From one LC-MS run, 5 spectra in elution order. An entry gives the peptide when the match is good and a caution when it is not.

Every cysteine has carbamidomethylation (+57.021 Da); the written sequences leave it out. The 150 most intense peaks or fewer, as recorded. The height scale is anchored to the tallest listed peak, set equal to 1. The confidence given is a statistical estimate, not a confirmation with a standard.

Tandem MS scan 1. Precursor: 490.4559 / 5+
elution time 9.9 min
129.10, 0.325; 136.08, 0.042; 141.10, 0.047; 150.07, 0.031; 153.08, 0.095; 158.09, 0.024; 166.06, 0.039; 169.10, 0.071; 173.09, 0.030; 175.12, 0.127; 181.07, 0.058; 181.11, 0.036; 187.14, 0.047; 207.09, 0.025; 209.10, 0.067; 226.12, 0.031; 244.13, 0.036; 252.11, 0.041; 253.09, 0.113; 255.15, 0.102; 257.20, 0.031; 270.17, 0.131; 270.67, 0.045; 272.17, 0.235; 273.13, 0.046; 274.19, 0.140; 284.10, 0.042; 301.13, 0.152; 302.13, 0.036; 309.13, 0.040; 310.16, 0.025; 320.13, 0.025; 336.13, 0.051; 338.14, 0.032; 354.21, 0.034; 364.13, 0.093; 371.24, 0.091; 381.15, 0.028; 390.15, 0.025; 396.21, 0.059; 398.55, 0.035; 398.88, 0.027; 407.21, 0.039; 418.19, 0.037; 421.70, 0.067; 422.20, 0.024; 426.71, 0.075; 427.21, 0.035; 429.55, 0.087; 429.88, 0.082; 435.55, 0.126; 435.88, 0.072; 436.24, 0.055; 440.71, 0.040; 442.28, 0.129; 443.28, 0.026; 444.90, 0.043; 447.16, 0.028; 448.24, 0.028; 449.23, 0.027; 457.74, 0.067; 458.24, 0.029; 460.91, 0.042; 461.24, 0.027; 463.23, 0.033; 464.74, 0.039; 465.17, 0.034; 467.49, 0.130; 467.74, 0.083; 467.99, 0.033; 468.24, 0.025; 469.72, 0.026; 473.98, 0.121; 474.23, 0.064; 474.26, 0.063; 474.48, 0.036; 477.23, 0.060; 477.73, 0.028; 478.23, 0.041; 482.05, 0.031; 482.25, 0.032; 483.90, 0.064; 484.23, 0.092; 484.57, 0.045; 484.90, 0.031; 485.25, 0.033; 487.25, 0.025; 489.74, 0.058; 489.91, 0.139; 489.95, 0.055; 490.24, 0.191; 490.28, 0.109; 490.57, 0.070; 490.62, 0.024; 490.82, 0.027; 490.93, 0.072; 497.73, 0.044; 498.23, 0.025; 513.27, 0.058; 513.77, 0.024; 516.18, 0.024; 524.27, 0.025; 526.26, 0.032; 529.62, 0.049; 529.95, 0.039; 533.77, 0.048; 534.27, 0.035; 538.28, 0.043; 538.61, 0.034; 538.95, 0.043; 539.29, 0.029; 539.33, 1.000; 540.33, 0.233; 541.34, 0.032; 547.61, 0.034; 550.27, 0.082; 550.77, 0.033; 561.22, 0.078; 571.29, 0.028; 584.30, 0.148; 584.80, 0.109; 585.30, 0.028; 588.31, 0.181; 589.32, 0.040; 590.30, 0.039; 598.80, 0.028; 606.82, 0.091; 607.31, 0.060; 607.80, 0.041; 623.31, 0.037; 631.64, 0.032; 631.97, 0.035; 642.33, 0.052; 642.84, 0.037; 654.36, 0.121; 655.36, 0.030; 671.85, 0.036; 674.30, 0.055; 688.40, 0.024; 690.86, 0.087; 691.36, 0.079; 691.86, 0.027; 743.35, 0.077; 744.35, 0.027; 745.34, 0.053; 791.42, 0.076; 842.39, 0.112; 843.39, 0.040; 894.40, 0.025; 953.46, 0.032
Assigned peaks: 175.12 y1 +R; 272.17 y2 +P; 371.24 y3 +V; 442.28 y4 +A; 539.33 y5 +P; 270.17 y5^2; 654.36 y6 +D; 791.42 y7 +H; 396.21 y7^2; 464.74 y8^2 +H; 310.16 y8^3; 550.27 y10^2 +GN; 606.82 y11^2 +L; 642.33 y12^2 +A; 690.86 y13^2 +P; 460.91 y13^3; 181.07 b1 +(+43.01)-H; 252.11 b2 +A; 381.15 b3 +E; 158.09 y1-NH3; 255.15 y2-NH3; 354.21 y3-NH3; 526.26 b9-NH3^2; 153.08 a1; 302.13 int. AET; 309.13 int. GNH; 390.15 int. HHD; 590.30 int. PALGNH; 270.67 y5^2 13C; 443.28 y4 13C; 461.24 y13^3 13C; 540.33 y5 13C; 541.34 y5 13C2; 550.77 y10^2 13C; 607.31 y11^2 13C; 642.84 y12^2 13C; 655.36 y6 13C; 691.36 y13^2 13C; 691.86 y13^2 13C2
Possible identities:
  (+43.01)-HAETSKDKKPALGNHHDPAVPR (firm, 99%)
Monoisotopic mass: 2447.2418 Da
Bond coverage: 15 of 21
Protein match: Amyloid beta A4 precursor protein-binding family B member 1-interacting protein (APBB1IP, Q7Z5R6)
Location: 486-507
Observed mass: 2447.243 Da
Order not fixed by the main ion series: T4-K9, G13-N14

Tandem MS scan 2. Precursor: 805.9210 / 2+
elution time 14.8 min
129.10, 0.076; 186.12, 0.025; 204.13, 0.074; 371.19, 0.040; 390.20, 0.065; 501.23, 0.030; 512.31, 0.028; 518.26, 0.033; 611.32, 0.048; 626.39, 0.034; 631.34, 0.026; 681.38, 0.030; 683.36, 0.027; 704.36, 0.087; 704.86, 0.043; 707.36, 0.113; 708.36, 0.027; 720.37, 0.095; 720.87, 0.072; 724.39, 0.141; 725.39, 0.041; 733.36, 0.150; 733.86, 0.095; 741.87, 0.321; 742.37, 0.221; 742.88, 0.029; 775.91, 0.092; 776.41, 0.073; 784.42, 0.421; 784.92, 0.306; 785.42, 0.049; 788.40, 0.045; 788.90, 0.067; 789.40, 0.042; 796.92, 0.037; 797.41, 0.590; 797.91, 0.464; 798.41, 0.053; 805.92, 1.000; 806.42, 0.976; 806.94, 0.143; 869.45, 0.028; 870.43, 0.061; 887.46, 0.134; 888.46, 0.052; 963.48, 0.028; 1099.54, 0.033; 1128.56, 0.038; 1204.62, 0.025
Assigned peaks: 204.13 y2 +GK; 390.20 y4 +GE; 518.26 y5 +Q; 631.34 y6 +L; 887.46 y8 +QQ; 1099.54 y10 +PD; 512.31 b4; 724.39 b6 +PD; 611.32 b10^2; 704.36 b12^2 +GE; 129.10 y1-H2O; 186.12 y2-H2O; 501.23 y5-NH3; 869.45 y8-H2O; 870.43 y8-NH3; 707.36 b6-NH3; 963.48 b8-NH3; 1204.62 b10-NH3; 796.92 parent-H2O^2; 797.41 parent-NH3^2; 805.92 parent^2; 704.86 b12^2 13C; 708.36 b6-NH3 13C; 725.39 b6 13C; 797.91 parent-NH3^2 13C; 798.41 parent-NH3^2 13C2; 806.42 parent^2 13C; 888.46 y8 13C
Possible identities:
  (+43.01)-VGRRPDQQLQGEGK (good, 90%)
Monoisotopic mass: 1609.8285 Da
Bond coverage: 6 of 13
Protein match: SERPINE1 mRNA-binding protein 1 (SERBP1, Q8NC51)
Location: 109-122
Observed mass: 1609.827 Da
Order not fixed by the main ion series: V1-R4, P5-D6, G11-E12, G13-K14

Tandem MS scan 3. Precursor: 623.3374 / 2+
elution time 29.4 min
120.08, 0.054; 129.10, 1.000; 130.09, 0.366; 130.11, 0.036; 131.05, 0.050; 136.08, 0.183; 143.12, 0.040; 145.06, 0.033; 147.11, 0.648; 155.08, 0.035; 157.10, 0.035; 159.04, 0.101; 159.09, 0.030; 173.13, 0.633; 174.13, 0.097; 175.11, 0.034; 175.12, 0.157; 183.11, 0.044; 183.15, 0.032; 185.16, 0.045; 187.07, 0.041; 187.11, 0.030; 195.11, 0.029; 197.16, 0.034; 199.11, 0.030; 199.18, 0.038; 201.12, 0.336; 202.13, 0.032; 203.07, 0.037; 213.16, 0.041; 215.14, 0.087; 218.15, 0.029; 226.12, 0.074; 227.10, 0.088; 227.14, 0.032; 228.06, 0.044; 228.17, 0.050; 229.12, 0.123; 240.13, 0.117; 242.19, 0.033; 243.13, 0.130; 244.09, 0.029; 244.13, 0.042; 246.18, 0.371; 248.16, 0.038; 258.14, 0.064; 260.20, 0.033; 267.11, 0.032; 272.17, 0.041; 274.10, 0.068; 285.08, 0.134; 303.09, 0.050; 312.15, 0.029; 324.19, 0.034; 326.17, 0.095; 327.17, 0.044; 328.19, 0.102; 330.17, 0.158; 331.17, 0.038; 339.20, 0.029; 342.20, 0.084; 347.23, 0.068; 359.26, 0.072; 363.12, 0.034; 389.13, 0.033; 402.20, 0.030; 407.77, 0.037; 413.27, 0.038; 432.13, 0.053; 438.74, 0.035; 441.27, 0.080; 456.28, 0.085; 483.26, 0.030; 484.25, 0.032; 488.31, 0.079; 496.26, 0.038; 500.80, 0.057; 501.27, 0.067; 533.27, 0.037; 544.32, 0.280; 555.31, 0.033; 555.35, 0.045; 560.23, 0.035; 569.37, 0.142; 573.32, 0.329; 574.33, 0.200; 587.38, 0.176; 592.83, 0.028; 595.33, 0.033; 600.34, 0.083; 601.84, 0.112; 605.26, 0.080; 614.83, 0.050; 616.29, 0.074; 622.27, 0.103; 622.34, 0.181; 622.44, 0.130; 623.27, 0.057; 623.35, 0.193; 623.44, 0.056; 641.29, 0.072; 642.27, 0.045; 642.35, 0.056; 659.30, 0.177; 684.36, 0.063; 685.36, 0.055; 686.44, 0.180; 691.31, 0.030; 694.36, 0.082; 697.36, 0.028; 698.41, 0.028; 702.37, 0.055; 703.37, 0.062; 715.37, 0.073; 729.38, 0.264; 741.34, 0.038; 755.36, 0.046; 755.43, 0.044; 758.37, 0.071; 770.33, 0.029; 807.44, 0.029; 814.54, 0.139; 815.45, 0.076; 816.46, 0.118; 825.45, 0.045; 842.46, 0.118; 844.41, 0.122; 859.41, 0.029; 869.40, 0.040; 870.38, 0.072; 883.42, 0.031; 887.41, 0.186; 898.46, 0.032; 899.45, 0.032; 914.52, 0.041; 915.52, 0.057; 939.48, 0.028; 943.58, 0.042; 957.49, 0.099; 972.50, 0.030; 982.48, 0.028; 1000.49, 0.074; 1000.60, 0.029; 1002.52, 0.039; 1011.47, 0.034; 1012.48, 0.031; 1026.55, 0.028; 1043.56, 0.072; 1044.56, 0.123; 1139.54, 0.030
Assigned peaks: 147.11 y1 +K; 246.18 y2 +V; 359.26 y3 +I; 488.31 y4 +E; 587.38 y5 +V; 686.44 y6 +V; 814.54 y7 +K; 407.77 y7^2; 943.58 y8 +E; 1000.60 y9 +G; 500.80 y9^2; 544.32 y10^2 +S; 159.04 b1 +(+43.01)-D; 303.09 b3 +SG; 432.13 b4 +E; 560.23 b5 +K; 659.30 b6 +V; 758.37 b7 +V; 887.41 b8 +E; 1000.49 b9 +I; 129.10 y1-H2O; 130.09 y1-NH3; 228.17 y2-H2O; 569.37 y5-H2O; 228.06 b2-H2O; 285.08 b3-H2O; 641.29 b6-H2O; 642.27 b6-NH3; 741.34 b7-NH3; 869.40 b8-H2O; 870.38 b8-NH3; 982.48 b9-H2O; 131.05 a1; 859.41 a8; 972.50 a9; 614.83 parent-NH3^2; 274.10 int. SGE; 324.19 int. VEI-H2O; 328.19 int. VVE; 342.20 int. VEI; 402.20 int. SGEK; 441.27 int. VVEI; 456.28 int. EKVV; 130.11 y1-H2O 13C
Possible identities:
  (+43.01)-DSGEKVVEIVK (firm, 99%)
Monoisotopic mass: 1244.6612 Da
Bond coverage: 10 of 10
Protein match: U4/U6.U5 tri-snRNP-associated protein 1 (SART1, O43290)
Location: 520-530
Observed mass: 1244.660 Da
Order not fixed by the main ion series: none

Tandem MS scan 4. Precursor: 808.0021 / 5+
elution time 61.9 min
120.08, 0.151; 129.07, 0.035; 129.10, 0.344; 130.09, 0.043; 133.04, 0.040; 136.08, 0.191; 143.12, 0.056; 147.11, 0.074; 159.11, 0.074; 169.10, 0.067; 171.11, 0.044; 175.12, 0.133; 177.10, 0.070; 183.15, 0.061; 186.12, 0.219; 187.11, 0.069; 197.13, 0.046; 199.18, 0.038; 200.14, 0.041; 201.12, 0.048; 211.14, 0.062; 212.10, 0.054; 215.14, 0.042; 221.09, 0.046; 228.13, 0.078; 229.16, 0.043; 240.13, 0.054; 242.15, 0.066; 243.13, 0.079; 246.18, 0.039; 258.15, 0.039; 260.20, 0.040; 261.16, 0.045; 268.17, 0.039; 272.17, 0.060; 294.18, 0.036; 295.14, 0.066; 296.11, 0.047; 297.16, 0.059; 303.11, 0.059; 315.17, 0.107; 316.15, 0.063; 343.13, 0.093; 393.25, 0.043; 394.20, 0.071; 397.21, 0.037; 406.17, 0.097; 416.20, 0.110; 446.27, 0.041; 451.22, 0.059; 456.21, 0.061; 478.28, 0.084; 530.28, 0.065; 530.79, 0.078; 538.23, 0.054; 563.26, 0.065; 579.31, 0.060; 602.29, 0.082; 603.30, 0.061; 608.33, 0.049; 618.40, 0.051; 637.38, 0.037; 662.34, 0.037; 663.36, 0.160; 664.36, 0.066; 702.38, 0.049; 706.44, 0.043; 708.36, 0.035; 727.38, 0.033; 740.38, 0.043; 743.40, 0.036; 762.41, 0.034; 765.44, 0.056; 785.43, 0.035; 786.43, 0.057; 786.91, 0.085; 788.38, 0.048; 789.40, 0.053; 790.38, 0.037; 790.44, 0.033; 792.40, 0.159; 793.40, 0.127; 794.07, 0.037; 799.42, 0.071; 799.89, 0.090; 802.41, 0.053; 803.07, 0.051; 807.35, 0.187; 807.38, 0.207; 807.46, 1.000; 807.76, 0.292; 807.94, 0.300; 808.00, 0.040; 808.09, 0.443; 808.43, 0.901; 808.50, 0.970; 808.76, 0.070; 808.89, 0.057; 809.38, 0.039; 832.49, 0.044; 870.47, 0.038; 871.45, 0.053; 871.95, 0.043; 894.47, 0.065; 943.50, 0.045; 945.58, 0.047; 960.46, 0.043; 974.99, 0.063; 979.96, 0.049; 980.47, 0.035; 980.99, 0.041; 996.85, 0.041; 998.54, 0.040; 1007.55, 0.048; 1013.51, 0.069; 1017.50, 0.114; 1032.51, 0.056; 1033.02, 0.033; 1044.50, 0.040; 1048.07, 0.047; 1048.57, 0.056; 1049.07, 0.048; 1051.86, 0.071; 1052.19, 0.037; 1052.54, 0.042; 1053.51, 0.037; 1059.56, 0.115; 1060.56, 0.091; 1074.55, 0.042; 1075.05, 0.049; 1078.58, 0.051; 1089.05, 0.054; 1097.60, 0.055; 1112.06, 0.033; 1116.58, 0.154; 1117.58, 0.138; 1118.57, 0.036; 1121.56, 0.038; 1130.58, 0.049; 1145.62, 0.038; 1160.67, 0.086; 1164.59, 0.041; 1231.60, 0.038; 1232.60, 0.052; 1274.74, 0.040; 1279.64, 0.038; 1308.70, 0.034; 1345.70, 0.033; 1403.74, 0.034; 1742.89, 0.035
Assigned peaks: 175.12 y1 +R; 478.28 y4 +GVF; 663.36 y6 +GQ; 792.40 y7 +E; 1059.56 y10 +PGI; 530.28 y10^2; 1116.58 y11 +G; 1279.64 y12 +Y; 221.09 b2 +YG; 406.17 b4 +GQ; 602.29 b6 +PV; 960.46 b9 +PNF; 871.45 b16^2; 212.10 int. GPG; 268.17 int. PAV; 294.18 int. PVP; 316.15 int. VDT; 397.21 int. VEPA; 120.08 imm F; 133.04 imm C(cam); 136.08 imm Y; 530.79 y10^2 13C; 603.30 b6 13C; 664.36 y6 13C; 793.40 y7 13C; 871.95 b16^2 13C; 1060.56 y10 13C; 1117.58 y11 13C; 1118.57 y11 13C2
Possible identities:
  YGGQPVPNFPSKLQVEPAVDTSGVQCYGPGIEGQGVFR via the M+1 peak (fair, 80%)
  YGGQPVPNFPSKLQVEPAVDTSGVQ(+0.98)CYGPGIEGQGVFR (speculative, 10%)
Protein match: Filamin-A (FLNA, P21333)
Location: 1235-1272
Observed mass: 4034.974 Da (M+1 peak)

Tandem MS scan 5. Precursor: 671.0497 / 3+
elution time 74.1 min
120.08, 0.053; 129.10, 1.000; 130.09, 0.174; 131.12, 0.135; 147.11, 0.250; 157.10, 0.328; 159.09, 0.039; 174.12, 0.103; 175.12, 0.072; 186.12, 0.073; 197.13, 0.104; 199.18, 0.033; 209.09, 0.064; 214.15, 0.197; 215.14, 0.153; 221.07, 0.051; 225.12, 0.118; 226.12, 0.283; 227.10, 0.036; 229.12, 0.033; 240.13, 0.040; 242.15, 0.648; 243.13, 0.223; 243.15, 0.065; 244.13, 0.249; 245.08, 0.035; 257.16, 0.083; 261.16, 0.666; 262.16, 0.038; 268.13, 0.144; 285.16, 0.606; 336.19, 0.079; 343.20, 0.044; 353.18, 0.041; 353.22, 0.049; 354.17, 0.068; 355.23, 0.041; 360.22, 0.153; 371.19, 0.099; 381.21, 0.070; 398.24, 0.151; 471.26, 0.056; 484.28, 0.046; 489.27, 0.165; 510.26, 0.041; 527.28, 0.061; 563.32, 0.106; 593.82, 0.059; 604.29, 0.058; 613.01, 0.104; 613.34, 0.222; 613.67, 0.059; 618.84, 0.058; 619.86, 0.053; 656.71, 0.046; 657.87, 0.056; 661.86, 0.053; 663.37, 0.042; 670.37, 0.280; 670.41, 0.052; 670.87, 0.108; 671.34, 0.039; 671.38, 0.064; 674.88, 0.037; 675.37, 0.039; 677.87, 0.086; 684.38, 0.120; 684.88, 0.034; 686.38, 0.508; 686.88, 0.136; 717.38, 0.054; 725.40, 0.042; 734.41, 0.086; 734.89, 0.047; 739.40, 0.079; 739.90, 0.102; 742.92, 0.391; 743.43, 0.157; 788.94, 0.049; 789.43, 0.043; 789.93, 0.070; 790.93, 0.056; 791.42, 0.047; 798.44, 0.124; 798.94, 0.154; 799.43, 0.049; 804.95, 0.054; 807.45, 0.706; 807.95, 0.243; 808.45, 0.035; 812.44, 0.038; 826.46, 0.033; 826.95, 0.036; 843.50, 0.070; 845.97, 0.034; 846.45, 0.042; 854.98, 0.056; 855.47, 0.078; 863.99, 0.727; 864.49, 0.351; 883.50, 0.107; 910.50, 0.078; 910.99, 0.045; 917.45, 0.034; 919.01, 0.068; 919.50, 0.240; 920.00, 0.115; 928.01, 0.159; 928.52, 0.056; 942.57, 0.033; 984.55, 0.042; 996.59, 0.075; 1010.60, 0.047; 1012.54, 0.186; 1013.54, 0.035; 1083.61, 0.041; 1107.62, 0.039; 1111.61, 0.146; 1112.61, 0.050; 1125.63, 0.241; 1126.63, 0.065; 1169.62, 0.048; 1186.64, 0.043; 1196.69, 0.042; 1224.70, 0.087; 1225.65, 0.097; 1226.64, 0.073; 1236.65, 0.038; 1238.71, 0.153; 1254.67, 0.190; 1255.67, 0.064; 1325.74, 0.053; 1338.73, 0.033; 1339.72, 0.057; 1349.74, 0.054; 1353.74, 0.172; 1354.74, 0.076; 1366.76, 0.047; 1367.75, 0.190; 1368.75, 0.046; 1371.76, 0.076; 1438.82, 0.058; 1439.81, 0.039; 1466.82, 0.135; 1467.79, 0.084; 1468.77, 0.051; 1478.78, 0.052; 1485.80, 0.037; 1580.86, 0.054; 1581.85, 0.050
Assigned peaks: 147.11 y1 +K; 261.16 y2 +N; 360.22 y3 +V; 489.27 y4 +E; 604.29 y5 +D; 717.38 y6 +L; 917.45 y8 +AE; 1186.64 y10 +LR; 593.82 y10^2; 657.87 y11^2 +K; 1371.76 y12 +G; 686.38 y12^2; 742.92 y13^2 +I; 807.45 y14^2 +E; 863.99 y15^2 +I; 928.01 y16^2 +Q; 157.10 b1 +(+43.01)-L; 285.16 b2 +Q; 398.24 b3 +I; 527.28 b4 +E; 826.46 b14^2; 130.09 y1-NH3; 243.15 y2-H2O; 244.13 y2-NH3; 343.20 y3-NH3; 471.26 y4-H2O; 1169.62 y10-NH3; 1353.74 y12-H2O; 677.87 y12-NH3^2; 1466.82 y13-H2O; 734.41 y13-NH3^2; 798.44 y14-H2O^2; 798.94 y14-NH3^2; 854.98 y15-H2O^2; 855.47 y15-NH3^2; 919.01 y16-H2O^2; 919.50 y16-NH3^2; 268.13 b2-NH3; 381.21 b3-NH3; 510.26 b4-NH3; 129.10 a1; 257.16 a2; 186.12 int. GK; 214.15 int. QI-CO; 215.14 int. IE-CO; 225.12 int. IE-H2O; 229.12 int. LD; 242.15 int. QI; 243.13 int. IE; 245.08 int. DE; 353.18 int. QIE-H2O; 371.19 int. QIE; 484.28 int. QIEI; 262.16 y2 13C; 686.88 y12^2 13C; 743.43 y13^2 13C; 799.43 y14-NH3^2 13C; 807.95 y14^2 13C; 808.45 y14^2 13C2; 864.49 y15^2 13C; 920.00 y16-NH3^2 13C; 928.52 y16^2 13C; 1354.74 y12-H2O 13C
Possible identities:
  (+43.01)-LQIEIGKLRAELDEVNK (firm, 99%)
Monoisotopic mass: 2010.1110 Da
Bond coverage: 14 of 16
Protein match: Lamin-B2 (LMNB2, Q03252)
Location: 117-133
Observed mass: 2010.127 Da
Order not fixed by the main ion series: L8-R9, A10-E11

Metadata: Sample source (organism): Homo sapiens. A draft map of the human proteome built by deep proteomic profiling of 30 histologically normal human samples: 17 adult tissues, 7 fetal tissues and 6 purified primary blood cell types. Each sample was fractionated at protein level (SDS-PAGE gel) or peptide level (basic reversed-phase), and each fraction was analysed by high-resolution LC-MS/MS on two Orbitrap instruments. Sample details: clinical group: histologically normal; time: adult; material: natural killer cells; extract: basic reversed-phase peptide fractionation; method: basic reversed-phase fractionation, LTQ Orbitrap Elite; fraction: 16. Digested with trypsin. The experiment used HCD for fragmentation.